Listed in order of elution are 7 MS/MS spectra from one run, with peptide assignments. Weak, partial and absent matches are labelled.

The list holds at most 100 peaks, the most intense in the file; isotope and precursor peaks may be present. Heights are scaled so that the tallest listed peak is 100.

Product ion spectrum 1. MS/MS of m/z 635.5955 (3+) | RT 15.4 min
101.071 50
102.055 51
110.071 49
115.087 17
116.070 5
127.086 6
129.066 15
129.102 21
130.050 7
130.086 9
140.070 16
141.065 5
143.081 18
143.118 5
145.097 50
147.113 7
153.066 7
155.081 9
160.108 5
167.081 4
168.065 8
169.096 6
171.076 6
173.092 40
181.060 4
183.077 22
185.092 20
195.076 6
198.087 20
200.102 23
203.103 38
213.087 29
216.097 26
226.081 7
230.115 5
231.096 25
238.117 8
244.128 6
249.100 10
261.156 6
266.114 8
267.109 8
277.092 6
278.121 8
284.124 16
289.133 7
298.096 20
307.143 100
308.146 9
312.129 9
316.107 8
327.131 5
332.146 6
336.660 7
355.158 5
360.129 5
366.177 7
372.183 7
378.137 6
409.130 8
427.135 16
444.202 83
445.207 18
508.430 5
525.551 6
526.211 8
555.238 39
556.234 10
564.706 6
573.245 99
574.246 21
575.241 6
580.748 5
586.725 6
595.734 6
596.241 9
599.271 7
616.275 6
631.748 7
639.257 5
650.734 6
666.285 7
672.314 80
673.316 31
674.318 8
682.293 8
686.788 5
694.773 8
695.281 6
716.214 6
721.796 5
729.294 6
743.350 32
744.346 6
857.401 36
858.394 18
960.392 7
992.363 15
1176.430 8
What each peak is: immonium Q 101.071; immonium E 102.055; immonium H 110.071; y1-H2O 129.102; y1-NH3 130.086; y1 147.113; int(TAA) 244.128; y4-H2O 2+ 278.121; y2-H2O 289.133; y2 307.143; y2 isotope 308.146; int(TET) 332.146; y5 2+ 336.660; int(VEH) 366.177; y6 2+ 372.183; y3 444.202; y3 isotope 445.207; int(VEHC[Carbamidomethyl]) 526.211; y4-H2O 555.238; y4 573.245; y4 isotope 574.246; y5 672.314; y5 isotope 673.316; y5 2nd isotope 674.318; y6 743.350; y7 857.401
Candidate peptides: {"[Carbamyl]-Q[Deamidated]NTETAAQC[Carbamidomethyl]NAVEHC[Carbamidomethyl]K": "tentative, 45%", "[Carbamyl]-QN[Deamidated]TETAAQC[Carbamidomethyl]NAVEHC[Carbamidomethyl]K": "doubtful, 25%", "[Carbamyl]-QNTETAAQ[Deamidated]C[Carbamidomethyl]NAVEHC[Carbamidomethyl]K": "doubtful, 10%", "[Carbamyl]-QNTETAAQC[Carbamidomethyl]NAVEHC[Carbamidomethyl]K with an M+1 precursor": "doubtful, 10%"}

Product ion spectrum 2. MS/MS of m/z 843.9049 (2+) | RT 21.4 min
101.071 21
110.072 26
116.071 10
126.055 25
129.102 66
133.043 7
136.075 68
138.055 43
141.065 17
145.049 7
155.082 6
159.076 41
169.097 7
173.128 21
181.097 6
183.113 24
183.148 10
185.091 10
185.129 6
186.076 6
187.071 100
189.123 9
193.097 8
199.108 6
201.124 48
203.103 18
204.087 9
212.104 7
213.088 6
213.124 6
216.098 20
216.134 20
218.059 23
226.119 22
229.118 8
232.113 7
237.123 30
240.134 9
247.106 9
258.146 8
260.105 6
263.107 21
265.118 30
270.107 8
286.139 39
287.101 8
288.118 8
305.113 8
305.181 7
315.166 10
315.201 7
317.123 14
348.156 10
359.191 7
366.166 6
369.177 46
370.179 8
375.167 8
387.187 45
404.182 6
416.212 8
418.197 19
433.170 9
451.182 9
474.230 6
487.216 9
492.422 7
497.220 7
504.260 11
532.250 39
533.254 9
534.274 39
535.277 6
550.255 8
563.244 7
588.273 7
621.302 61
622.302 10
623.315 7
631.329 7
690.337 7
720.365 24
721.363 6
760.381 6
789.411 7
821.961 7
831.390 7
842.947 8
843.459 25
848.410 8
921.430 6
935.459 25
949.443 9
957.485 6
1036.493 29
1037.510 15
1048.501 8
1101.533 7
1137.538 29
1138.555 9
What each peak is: immonium Q 101.071; immonium C(cam) 133.043; immonium Y 136.075; a2 159.076; b2 187.071; y2 189.123; a3 258.146; b3 286.139; int(SQV) 315.166; int(VSK) 315.201; int(TYT-H2O) 348.156; a4 359.191; int(TYT) 366.166; b4-H2O 369.177; b4-H2O isotope 370.179; b4 387.187; y8-NH3 2+ 416.212; y5 534.274; y5 isotope 535.277; b5 550.255; y6 621.302; y6 isotope 622.302; y7 720.365; y7 isotope 721.363; y8-NH3 831.390; y9 935.459; y10 1036.493; b10-H2O 1048.501; y11 1137.538
Candidate peptides: {"GEVTYTTSQVSKGC[Carbamidomethyl]VA": "confident, 99%"}

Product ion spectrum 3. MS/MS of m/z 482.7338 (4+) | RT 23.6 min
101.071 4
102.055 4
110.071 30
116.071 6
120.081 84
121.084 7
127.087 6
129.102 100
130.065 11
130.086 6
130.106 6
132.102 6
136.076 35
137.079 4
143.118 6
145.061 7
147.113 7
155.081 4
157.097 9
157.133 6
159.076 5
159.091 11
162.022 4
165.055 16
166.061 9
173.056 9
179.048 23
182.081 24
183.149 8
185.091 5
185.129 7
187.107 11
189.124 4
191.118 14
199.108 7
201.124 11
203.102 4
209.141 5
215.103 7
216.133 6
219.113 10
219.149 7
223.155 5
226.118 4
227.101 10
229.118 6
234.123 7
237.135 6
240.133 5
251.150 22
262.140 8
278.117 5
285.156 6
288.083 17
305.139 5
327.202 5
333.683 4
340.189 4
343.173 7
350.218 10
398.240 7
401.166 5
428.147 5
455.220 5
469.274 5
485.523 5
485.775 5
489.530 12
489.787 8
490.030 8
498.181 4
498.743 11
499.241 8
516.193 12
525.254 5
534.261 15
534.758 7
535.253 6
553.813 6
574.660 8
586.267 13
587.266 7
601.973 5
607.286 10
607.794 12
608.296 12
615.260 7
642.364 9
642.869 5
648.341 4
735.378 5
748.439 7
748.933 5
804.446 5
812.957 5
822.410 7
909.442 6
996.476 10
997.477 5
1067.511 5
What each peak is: immonium F 120.081; immonium F isotope 121.084; y1-H2O 129.102; y1-NH3 130.086; y1-H2O isotope 130.106; a2 145.061; y1 147.113; b2 173.056; y3-NH3 2+ 187.107; y5 3+ 203.102; y2 262.140; b3 288.083; b4 401.166; y8 2+ 455.220; b5-H2O 498.181; y9 2+ 498.743; y9 2+ isotope 499.241; b5 516.193; y10-H2O 2+ 525.254; y10 2+ 534.261; y10 2+ isotope 534.758; a6 587.266; y5 607.286; y11 2+ 607.794; y11 2+ isotope 608.296; b6 615.260; y6 735.378; y7 822.410; y8 909.442; y9 996.476; y9 isotope 997.477; y10 1067.511
Candidate peptides: {"DGDLDVVFASSSKC[Carbamidomethyl]GKDK": "confident, 99%"}

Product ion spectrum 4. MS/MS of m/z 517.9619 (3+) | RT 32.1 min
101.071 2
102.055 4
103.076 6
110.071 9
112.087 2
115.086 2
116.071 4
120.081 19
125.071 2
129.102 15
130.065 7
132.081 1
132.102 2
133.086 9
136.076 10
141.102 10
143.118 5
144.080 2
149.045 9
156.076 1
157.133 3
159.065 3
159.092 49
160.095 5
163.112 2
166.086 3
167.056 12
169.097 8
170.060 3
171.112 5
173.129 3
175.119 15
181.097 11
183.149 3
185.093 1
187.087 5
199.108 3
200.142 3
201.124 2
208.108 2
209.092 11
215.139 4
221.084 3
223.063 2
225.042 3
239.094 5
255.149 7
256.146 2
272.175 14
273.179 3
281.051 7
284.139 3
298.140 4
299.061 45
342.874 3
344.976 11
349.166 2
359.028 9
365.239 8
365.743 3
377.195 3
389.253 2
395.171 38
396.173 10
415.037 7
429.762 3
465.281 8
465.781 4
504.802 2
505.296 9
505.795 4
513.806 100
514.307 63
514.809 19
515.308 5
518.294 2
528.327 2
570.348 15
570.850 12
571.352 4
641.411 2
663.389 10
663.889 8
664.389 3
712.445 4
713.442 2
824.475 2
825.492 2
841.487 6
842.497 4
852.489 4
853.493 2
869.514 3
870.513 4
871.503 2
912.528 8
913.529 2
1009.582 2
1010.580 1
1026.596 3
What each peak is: a1 102.055; immonium R-NH3 112.087; int(PA-CO) 141.102; immonium W 159.092; immonium W isotope 160.095; int(PA) 169.097; y1 175.119; a2 199.108; b2-H2O 209.092; int(TL) 215.139; int(PW-CO) 256.146; int(PW) 284.139; int(PAE) 298.140; y6 2+ 365.239; y6 2+ isotope 365.743; y3 389.253; b3-H2O 395.171; b3-H2O isotope 396.173; y7 2+ 429.762; y8 2+ 465.281; y8 2+ isotope 465.781; y9-H2O 2+ 504.802; y9-NH3 2+ 505.296; y9-NH3 2+ isotope 505.795; y9 2+ 513.806; y9 2+ isotope 514.307; y9 2+ 2nd isotope 514.809; y9 2+ 3rd isotope 515.308; y4-NH3 528.327; y10 2+ 570.348; y10 2+ isotope 570.850; y10 2+ 2nd isotope 571.352; y5-NH3 641.411; y11 2+ 663.389; y11 2+ isotope 663.889; y11 2+ 2nd isotope 664.389; y6-NH3 712.445; y6-NH3 isotope 713.442; y7-NH3 841.487; y7-NH3 isotope 842.497; y8-NH3 912.528; y8-NH3 isotope 913.529; y9-NH3 1009.582; y9-NH3 isotope 1010.580; y9 1026.596
Candidate peptides: {"EPWLPAEALRTLR": "confident, 99%"}

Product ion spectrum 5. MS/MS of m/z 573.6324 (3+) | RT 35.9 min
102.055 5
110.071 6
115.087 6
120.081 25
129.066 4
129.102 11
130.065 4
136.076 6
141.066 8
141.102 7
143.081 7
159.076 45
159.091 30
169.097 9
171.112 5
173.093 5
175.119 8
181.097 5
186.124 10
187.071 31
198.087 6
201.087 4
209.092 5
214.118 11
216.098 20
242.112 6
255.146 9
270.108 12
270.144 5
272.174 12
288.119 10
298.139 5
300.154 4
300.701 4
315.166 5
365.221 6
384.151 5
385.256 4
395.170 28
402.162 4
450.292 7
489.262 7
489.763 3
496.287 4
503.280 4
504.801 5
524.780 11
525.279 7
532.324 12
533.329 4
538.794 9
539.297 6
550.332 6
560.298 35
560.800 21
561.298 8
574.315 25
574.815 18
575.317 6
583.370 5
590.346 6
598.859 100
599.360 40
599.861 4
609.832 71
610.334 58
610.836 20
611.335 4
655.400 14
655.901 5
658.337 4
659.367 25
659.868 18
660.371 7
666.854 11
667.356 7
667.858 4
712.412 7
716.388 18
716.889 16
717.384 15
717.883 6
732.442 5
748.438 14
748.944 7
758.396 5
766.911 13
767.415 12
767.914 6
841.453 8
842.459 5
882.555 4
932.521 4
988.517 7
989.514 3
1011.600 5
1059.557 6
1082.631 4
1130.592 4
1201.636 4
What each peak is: immonium E 102.055; immonium F 120.081; a2 159.076; b2 187.071; int(AAA) 214.118; b3-H2O 270.108; b3 288.119; y5 2+ 300.701; int(TNV) 315.166; y6 2+ 365.221; b4-H2O 384.151; b4 402.162; y8 2+ 503.280; y9 2+ 538.794; y9 2+ isotope 539.297; y5-NH3 583.370; y11 2+ 609.832; y11 2+ isotope 610.334; y11 2+ 2nd isotope 610.836; y11 2+ 3rd isotope 611.335; y12 2+ 659.367; y12 2+ isotope 659.868; y12 2+ 2nd isotope 660.371; y6-NH3 712.412; y13 2+ 716.388; y13 2+ isotope 716.889; y13 2+ 2nd isotope 717.384; y13 2+ 3rd isotope 717.883; y14-NH3 2+ 758.396; y14 2+ 766.911; y14 2+ isotope 767.415; y14 2+ 2nd isotope 767.914; y7-NH3 841.453; y7-NH3 isotope 842.459; y8-NH3 988.517; y8-NH3 isotope 989.514; y9-NH3 1059.557; y10-NH3 1130.592; y11-NH3 1201.636
Candidate peptides: {"DATNVAAAFEEAVRRV": "confident, 99%"}
Another precursor seems to contribute: GELVTEGVAESLFLPR (3+, m/z 572.98): y1 175.119; b3 300.154; y3 385.256; y4 532.324; y6 732.442; y8 932.521

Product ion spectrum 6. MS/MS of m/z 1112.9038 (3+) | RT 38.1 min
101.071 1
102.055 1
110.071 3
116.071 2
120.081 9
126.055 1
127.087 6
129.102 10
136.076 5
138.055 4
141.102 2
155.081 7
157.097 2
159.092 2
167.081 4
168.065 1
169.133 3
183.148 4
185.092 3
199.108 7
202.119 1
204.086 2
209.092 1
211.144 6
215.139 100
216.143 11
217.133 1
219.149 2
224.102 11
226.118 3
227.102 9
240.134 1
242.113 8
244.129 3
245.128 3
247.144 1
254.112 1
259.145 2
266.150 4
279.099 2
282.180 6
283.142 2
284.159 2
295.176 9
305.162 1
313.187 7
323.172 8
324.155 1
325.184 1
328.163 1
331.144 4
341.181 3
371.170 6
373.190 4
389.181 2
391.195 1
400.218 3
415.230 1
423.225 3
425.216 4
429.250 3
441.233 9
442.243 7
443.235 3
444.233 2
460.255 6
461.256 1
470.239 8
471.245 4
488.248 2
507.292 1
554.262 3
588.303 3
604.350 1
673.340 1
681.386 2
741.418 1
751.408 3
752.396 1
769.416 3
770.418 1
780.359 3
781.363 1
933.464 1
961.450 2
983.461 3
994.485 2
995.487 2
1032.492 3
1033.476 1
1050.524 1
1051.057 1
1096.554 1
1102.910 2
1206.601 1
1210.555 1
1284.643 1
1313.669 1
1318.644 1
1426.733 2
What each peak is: immonium E 102.055; immonium F 120.081; a2 127.087; immonium Y 136.076; b2 155.081; int(PS-CO) 157.097; int(PS-H2O) 167.081; int(PL-CO) 183.148; int(PS) 185.092; int(PE-CO) 199.108; int(PE-H2O) 209.092; int(PL) 211.144; y2 215.139; y2 isotope 216.143; int(FP-CO) 217.133; int(VF-CO) 219.149; b3-H2O 224.102; int(PE) 227.102; b3 242.113; int(KD) 244.129; int(FP) 245.128; int(VF) 247.144; int(PSV-H2O) 266.150; int(DY) 279.099; int(PLA) 282.180; int(PSV) 284.159; a4 313.187; b4-H2O 323.172; int(PEP) 324.155; int(LGC[Carbamidomethyl]) 331.144; b4 341.181; int(C[Carbamidomethyl]LV) 373.190; int(PSSK) 400.218; y4-H2O 423.225; int(FPLA) 429.250; y4 441.233; a5 460.255; a5 isotope 461.256; b5-H2O 470.239; b5-H2O isotope 471.245; b5 488.248; int(KDYF) 554.262; y5 588.303; b8-H2O 751.408; b8 769.416; b8 isotope 770.418; y8 994.485; y8 isotope 995.487; y25 2+ 1284.643
Candidate peptides: {"GPSVFPLAPSSKSTSGGTAALGC[Carbamidomethyl]LVKDYFPEPV": "fairly confident, 90%"}

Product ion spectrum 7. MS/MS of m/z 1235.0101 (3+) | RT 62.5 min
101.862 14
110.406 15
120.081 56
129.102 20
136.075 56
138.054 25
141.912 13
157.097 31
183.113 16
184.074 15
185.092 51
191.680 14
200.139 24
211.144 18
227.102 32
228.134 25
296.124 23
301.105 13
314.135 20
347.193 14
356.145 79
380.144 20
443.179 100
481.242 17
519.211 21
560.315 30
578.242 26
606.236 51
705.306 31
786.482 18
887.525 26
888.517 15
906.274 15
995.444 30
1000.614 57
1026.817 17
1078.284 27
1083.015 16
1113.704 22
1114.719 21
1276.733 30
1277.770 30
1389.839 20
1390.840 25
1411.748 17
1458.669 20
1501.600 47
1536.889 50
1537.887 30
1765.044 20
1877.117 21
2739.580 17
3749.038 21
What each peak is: immonium F 120.081; immonium Y 136.075; a2 157.097; b2 185.092; int(AK) 200.139; int(PE) 227.102; int(LN) 228.134; b3-H2O 296.124; b3 314.135; y3 347.193; int(PEE) 356.145; int(YTD) 380.144; b4 443.179; int(YVFA) 481.242; int(PEEY) 519.211; y5 560.315; a5 578.242; b5 606.236; b6 705.306; y7 786.482; y8 887.525; y9 1000.614; y10 1113.704; y12 1389.839; y12 isotope 1390.840; y13 1536.889; y13 isotope 1537.887; y16 1877.117
Candidate peptides: {"SPEEYVFAALNLYTDIINIFLYILTIIGRAKE": "fairly confident, 90%"}

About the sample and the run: Origin (species): Homo sapiens. Sample conditions: strain: EBV-transformed B-lymphoblastoid cell line; material: cells; medium: RPMI with 10% fetal calf serum; extract: HLA-DQ bound peptides, anti-DQ affinity purification and acid elution; method: nano-LC C18, Q Exactive data-dependent acquisition, positive mode. Fragmentation was done with HCD.